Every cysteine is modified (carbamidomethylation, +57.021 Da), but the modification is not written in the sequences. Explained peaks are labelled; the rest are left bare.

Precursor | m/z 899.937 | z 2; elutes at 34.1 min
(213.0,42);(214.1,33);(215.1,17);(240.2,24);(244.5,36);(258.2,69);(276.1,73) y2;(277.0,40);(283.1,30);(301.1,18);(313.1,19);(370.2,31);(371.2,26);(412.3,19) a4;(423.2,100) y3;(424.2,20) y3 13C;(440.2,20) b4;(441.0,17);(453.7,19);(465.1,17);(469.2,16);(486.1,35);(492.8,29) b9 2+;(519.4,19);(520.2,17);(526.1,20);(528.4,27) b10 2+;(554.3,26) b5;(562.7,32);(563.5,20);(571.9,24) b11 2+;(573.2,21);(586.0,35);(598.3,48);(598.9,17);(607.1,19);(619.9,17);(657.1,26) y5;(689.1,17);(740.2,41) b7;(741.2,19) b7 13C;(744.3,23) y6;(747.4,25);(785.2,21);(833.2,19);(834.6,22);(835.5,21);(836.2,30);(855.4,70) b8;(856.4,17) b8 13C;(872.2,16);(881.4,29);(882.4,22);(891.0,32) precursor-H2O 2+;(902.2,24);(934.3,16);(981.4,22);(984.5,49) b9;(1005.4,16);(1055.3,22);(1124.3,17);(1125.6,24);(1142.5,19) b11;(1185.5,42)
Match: RAVLNADDEASAYFEK
Chance of being right: 0.99
Runners-up: none close
Mods: none; Chemical formula: C78H119N21O28; Calculated monoisotopic mass: 1797.8533 Da; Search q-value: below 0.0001; From protein: UDP-N-acetylmuramoyl-L-alanyl-D-glutamate--2,6-diaminopimelate ligase (murE, Q03523)

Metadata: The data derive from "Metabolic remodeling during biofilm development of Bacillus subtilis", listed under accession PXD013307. The sample was sourced from Bacillus subtilis subsp. subtilis NCIB 3610 = ATCC 6051 = DSM 10. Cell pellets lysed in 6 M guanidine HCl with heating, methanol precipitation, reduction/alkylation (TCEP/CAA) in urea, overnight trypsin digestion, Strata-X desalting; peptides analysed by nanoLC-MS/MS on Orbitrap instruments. The digesting enzyme was trypsin. Ions fragmented via HCD. Expect fragment mass errors of up to 0.5 m/z.